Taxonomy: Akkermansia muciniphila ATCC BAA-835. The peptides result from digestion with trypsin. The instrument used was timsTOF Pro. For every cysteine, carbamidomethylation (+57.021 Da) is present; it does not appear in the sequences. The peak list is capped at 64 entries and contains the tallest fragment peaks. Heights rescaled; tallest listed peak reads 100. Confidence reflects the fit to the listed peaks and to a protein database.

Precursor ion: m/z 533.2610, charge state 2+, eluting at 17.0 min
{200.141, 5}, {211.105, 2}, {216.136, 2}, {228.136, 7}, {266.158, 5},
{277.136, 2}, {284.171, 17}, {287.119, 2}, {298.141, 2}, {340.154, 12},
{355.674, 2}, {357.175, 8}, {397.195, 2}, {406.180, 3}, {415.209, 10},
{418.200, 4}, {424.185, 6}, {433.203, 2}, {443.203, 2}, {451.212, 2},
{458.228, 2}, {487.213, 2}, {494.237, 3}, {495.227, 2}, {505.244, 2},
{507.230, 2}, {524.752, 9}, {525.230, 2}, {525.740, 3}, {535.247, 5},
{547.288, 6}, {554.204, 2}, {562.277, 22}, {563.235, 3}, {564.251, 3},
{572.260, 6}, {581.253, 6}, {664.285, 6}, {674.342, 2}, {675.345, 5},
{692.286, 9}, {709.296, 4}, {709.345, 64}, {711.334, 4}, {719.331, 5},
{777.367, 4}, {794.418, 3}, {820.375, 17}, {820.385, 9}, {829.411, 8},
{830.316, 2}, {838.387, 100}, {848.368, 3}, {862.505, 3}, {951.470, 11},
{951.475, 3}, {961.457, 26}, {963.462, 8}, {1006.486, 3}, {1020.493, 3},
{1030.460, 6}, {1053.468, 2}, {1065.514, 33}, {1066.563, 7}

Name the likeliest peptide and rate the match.
NLEFFMHK, 99%

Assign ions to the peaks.
y6 (838.387) | y5 (709.345) | precursor (1065.514) | y4 (562.277) | y2 (284.171) | y3 (415.209) | precursor-NH3^2 (524.752) | y6-H2O (820.385) | b3 (357.175) | b2 (228.136) | int(EFF) (424.185) | y2-H2O (266.158) | a2 (200.141) | y7 (951.475) | b4-NH3 (487.213) | b2-NH3 (211.105)

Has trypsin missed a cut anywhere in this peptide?
Missed cleavages: none.

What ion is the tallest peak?
That's y6 at m/z 838.387, in other words the last 6 residues (EFFMHK), charge 1+.

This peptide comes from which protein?
Uncharacterized protein (Amuc_1786, B2UMP8), residues 44 to 51.